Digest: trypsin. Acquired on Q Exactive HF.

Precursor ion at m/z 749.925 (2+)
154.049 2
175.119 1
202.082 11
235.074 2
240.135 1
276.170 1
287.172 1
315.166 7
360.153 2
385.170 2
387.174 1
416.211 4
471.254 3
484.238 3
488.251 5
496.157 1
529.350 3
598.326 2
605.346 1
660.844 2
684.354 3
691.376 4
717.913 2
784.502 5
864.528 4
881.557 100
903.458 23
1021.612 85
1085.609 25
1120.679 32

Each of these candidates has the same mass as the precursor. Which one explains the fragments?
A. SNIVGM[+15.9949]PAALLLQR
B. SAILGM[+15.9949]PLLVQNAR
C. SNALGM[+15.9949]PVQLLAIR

Choose A, SNIVGM[+15.9949]PAALLLQR.

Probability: 99%
Peak identities:
y8: 881.557
y10-64: 1021.612
y11-64: 1120.679
y10: 1085.609
b2: 202.082
b3: 315.166
y7: 784.502
y8-17: 864.528
b5: 471.254
y4: 529.350
a3: 287.172
internal-PAA: 240.135
y1: 175.119